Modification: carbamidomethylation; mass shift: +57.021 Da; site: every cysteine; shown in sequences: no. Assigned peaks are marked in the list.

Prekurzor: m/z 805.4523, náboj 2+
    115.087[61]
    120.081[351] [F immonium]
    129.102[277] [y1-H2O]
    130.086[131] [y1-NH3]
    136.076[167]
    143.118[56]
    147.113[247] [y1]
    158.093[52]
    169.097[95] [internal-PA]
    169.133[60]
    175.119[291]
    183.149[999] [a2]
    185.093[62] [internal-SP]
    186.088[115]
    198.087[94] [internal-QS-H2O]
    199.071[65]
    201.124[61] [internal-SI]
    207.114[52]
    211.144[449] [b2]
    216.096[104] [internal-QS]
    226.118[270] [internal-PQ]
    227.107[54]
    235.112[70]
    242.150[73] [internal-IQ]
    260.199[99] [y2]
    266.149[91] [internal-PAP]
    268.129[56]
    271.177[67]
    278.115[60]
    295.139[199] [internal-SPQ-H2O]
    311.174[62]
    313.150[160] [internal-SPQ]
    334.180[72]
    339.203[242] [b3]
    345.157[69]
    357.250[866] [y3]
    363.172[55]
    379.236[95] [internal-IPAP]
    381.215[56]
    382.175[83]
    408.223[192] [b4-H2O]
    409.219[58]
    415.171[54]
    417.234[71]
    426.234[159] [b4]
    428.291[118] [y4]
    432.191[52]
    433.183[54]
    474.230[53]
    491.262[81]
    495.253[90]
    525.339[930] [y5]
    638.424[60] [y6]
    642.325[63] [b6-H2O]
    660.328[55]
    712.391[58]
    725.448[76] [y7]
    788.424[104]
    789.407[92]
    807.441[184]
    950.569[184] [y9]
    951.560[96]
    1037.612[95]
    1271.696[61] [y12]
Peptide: PIQSFSPQSIPAPLK
Estimated confidence: 99%
PTMs: none
Elemental formula: C75H120N18O21
Calculated monoisotopic mass: 1608.8875 Da
Intensity explained: 71%
Bond coverage: 11 of 14
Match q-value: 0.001
Protein match: Phosphoribosylformylglycinamidine synthase (Pfas, Q5SUR0)
Position in protein: 157-171
Precursor neutral mass: 1608.890 Da
Cleavage: one end was not made by the enzyme

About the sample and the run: The material is from Mus musculus. The study asks how diabetes changes the retinal proteome and O-glycoproteome in mice. Retinas from streptozotocin-induced diabetic and vehicle-treated control mice were taken 12 weeks after injection and analysed by global GeLC-MS/MS proteomics, with a separate O-glycan enriched workflow. The sample: strain: C57BL/6J; material: retina; extract: global proteome (no glycan enrichment). Proteins were proteolysed with trypsin. Run on LTQ Orbitrap Velos, fragmented with HCD.